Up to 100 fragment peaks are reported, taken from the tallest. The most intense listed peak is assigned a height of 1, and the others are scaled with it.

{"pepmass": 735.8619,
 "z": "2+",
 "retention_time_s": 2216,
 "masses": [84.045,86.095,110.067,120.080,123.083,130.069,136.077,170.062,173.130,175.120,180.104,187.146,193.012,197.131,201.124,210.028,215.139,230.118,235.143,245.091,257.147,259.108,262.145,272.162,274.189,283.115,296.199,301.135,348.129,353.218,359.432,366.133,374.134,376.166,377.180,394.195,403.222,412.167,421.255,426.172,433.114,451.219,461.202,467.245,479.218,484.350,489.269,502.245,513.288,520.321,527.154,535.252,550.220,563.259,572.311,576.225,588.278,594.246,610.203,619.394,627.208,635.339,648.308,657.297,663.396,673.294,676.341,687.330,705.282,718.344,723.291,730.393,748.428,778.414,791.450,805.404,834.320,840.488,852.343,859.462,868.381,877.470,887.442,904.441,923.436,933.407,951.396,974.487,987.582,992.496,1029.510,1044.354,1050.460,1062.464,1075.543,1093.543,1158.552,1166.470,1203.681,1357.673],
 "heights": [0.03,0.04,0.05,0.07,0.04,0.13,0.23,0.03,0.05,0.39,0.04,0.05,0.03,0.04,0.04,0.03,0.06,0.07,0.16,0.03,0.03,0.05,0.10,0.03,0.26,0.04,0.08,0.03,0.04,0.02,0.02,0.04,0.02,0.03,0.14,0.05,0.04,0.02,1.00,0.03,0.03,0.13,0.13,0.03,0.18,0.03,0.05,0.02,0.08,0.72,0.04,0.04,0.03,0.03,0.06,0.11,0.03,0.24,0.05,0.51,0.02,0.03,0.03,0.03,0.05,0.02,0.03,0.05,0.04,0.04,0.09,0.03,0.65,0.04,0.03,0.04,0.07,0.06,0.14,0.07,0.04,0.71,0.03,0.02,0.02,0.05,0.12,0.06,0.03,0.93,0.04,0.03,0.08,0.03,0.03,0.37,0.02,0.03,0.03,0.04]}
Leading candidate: LC(triox)LTDEEVVFVR
Reliability: probable
Modifications: trioxidation on C2 | Elemental formula: C63H103N15O23S | Theoretical neutral mass: 1469.7072 Da | Mass error: +1.4 ppm | Bond coverage: 9 of 11 | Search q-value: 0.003 | Precursor neutral mass: 1469.709 Da
Matched peaks: 421.255 y3; 992.496 y8; 520.321 y4; 877.470 y7; 748.428 y6; 619.394 y5; 175.120 y1; 1093.543 y9; 274.189 y2; 594.246 b5; 479.218 b4; 852.343 b7; 461.202 b4-18; 451.219 a4; 951.396 b8; 576.225 b5-18; 723.291 b6; 1050.460 b9; 120.080 immonium F; 834.320 b7-18; 859.462 y7-18; 974.487 y8-18; 215.139 internal-LT; 705.282 b6-18; 86.095 immonium L/I; 366.133 internal-C(triox)LT; 84.045 immonium E-18; 1075.543 y9-18

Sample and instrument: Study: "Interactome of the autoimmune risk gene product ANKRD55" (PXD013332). The specimen is from Homo sapiens. The protease used was trypsin. Ions fragmented via CID.